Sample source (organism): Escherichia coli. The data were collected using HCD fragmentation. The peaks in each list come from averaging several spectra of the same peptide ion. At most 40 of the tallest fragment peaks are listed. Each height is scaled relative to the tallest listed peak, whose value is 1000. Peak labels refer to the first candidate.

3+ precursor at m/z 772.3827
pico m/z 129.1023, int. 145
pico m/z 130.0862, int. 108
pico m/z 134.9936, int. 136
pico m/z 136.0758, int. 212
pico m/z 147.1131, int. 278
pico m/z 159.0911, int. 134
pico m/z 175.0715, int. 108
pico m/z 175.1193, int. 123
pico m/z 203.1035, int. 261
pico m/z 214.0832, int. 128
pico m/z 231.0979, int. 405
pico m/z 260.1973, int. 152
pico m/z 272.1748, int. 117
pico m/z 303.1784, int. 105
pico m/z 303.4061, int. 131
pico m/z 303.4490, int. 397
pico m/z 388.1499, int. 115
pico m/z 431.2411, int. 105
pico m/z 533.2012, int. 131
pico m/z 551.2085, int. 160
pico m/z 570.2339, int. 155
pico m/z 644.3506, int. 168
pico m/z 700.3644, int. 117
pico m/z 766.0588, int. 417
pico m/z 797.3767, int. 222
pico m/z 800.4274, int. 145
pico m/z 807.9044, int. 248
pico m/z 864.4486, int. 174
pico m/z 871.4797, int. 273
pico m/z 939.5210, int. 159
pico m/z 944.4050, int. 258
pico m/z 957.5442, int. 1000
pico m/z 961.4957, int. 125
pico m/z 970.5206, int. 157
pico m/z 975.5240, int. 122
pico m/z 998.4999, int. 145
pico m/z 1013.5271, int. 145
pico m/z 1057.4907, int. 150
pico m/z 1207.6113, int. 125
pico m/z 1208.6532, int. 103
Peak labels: 147.11 y(1)+, 431.24 y(3)+, 644.35 y(6)+, 871.48 y(8)+, 807.90 y(15)++, 864.45 y(16)++, 231.10 b(2)+, 129.10 y(1)-H2O+, 130.09 y(1)-NH3+, 570.23 b(5)-H2O+, 203.10 a(2)+
Candidate peptides:
#1 TELEN(deam)LGAVEC(cam)QVVQGGVHFK - 0.90
PTMs: deamidation on N5 and carbamidomethylation on C11 | Elemental formula: C100H159N27O34S | Protein match: Ribosomal RNA large subunit methyltransferase K/L (rlmL, P75864)